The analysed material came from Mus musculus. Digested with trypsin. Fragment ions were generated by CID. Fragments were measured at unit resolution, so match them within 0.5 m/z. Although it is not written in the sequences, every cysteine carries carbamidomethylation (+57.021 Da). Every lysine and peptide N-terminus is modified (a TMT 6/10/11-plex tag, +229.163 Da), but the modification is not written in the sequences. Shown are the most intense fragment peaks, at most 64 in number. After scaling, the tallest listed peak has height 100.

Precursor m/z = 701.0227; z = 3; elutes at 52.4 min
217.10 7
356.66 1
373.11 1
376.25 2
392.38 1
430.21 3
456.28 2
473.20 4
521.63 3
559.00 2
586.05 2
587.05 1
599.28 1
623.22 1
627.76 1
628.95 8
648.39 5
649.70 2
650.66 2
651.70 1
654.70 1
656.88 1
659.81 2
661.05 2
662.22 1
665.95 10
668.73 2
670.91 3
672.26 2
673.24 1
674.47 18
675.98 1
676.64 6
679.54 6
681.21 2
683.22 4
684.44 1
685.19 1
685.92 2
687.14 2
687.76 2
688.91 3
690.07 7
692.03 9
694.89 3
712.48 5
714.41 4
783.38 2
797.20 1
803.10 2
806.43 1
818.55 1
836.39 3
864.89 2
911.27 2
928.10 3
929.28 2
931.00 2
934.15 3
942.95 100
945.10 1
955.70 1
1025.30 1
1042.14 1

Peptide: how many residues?
16 residues.

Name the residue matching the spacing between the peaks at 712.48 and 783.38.
The gap equals 70.90 and corresponds to alanine (A), which has a residue mass of 71.04.

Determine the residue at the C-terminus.
It is threonine (T).

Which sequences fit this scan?
1) QQLIAQMQQEDEGRPT | 99%

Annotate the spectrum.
{"y2": 217.10, "y4": 430.21, "b8++": 586.05, "y6": 674.47, "b4": 712.48, "b10++": 714.41, "b5": 783.38, "b12++": 836.39, "b13++": 864.89, "b14-H2O++": 934.15, "b14++": 942.95}

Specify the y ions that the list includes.
y2, y4 and y6.

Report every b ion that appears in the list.
b4, b5, b8, b10, b12, b13 and b14.

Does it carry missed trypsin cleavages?
No missed cleavages.

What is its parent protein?
DnaJ homolog subfamily C member 17 (Dnajc17, Q91WT4), residues 288 to 303.